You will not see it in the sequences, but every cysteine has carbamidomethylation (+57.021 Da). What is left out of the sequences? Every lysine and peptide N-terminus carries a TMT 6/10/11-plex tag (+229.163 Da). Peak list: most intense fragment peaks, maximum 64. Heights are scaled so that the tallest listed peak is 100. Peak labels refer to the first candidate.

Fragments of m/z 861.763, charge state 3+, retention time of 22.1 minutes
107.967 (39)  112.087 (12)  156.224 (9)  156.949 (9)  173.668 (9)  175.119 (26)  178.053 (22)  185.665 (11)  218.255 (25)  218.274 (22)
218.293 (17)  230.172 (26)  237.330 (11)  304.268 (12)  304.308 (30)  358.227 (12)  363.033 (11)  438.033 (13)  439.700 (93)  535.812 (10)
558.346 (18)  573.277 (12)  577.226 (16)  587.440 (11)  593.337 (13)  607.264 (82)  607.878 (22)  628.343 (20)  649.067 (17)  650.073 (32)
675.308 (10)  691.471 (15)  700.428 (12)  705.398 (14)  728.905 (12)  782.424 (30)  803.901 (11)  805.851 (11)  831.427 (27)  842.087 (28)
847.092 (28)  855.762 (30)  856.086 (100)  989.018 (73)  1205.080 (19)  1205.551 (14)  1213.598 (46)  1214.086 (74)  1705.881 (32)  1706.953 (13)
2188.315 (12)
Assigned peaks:
m/z 856.086: prec-NH3³⁺
m/z 439.700: y7²⁺
m/z 607.264: y5
m/z 989.018: b14²⁺
m/z 1705.881: b12
m/z 855.762: prec-H2O³⁺
m/z 230.172: intact tag
m/z 175.119: y1
m/z 607.878: b8²⁺
m/z 1205.080: b18²⁺
m/z 558.346: b7²⁺
m/z 577.226: y9²⁺
m/z 112.087: imm R-NH3
m/z 805.851: y14²⁺
Peptide call: KGTVEAAVSECDRDSGQCR (90%)
Chemical formula: C97[13C]8H177N31[15N]2O38S2
Calculated mass: 2582.2583 Da
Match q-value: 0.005
Organism: Rattus norvegicus
Precursor neutral mass: 2582.267 Da
Residues whose order the peaks leave open: K1-E5, S9-E10, C11-D12, R13-D14, S15-C18

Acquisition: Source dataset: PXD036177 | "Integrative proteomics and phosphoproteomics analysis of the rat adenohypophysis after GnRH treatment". The sample was sourced from Rattus norvegicus. The sample: material: adenohypophysis; multiplexed conditions: negative control and GnRH (gonadorelin) treated. Digestion was done with trypsin. The peptide ions were fragmented by HCD; the mass spectrometer was Q Exactive HF.